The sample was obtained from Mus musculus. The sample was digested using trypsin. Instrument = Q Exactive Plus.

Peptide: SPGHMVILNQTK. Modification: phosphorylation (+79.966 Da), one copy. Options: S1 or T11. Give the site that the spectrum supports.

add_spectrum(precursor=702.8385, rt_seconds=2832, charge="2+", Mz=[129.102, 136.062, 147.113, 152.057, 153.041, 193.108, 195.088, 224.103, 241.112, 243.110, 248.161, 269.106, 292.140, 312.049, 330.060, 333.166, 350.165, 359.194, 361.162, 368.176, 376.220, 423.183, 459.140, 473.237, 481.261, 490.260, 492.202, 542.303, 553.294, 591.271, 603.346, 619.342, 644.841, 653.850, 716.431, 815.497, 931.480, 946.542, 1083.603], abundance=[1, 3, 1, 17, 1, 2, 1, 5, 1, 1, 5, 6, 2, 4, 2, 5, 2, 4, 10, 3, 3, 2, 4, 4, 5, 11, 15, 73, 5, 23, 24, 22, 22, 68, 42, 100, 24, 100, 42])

For y9²⁺ at 542.303, y7 at 815.497 and y8 at 946.542, S1 gives a match and placement on T11 gives none. It is on S1, making the peptide S(+79.97)PGHMVILNQTK.

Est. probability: 0.99
Peak annotations: y1-H2O (129.10), y1 (147.11), int. GH (195.09), b3-H3PO4 (224.10), int. HM-CO (241.11), int. NQ (243.11), y2 (248.16), int. HM (269.11), int. PGH (292.14), y3-NH3 (359.19), b4-H3PO4 (361.16), int. HMV (368.18), y3 (376.22), int. PGHM (423.18), b4 (459.14), y4-NH3 (473.24), int. HMVI (481.26), y4 (490.26), b5-H3PO4 (492.20), y9²⁺ (542.30), b6-H3PO4 (591.27), y5 (603.35), y11²⁺ (619.34), precursor-H3PO4²⁺ (653.85), y6 (716.43), y7 (815.50), b9-H3PO4 (931.48), y8 (946.54), y9 (1083.60)